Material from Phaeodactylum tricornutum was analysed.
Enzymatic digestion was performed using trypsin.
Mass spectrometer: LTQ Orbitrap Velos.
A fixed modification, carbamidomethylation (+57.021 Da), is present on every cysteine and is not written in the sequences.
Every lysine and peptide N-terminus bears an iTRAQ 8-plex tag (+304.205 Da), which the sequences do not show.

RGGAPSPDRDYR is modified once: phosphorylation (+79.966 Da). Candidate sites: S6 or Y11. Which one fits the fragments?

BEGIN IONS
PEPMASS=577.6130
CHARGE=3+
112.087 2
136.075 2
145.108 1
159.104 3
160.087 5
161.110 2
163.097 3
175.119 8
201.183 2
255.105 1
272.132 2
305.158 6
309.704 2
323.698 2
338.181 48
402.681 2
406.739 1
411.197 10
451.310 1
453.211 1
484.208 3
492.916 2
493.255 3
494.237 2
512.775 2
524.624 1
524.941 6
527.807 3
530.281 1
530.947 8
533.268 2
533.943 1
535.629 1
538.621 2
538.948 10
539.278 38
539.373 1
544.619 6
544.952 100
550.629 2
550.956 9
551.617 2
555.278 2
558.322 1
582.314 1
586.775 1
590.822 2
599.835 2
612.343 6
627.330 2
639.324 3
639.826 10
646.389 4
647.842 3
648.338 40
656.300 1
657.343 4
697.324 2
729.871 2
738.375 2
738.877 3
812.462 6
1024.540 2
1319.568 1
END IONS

The site of modification is S6; the peptide is RGGAPS[Phospho]PDRDYR. A modification at S6 accounts for y2 at 338.181, y6^2 at 411.197 and b9^2 at 639.826, whereas one at Y11 does not.

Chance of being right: 99%
Fragment annotation: immonium R-NH3 at 112.087; immonium Y at 136.075; y1 at 175.119; DR internal at 272.132; y4^2 at 305.158; b4^2 at 323.698; y2 at 338.181; y6-NH3^2 at 402.681; b6-H3PO4^2 at 406.739; y6^2 at 411.197; y3 at 453.211; y8-H3PO4^2 at 494.237; b8-H3PO4^2 at 512.775; parent-H3PO4^3 at 544.952; b3-NH3 at 558.322; y11-H3PO4^2 at 586.775; b9-H3PO4^2 at 590.822; b9^2 at 639.826; b4 at 646.389; b10-H3PO4^2 at 648.338; b10^2 at 697.324; b11-H3PO4^2 at 729.871; b6-H3PO4 at 812.462; b8-H3PO4 at 1024.540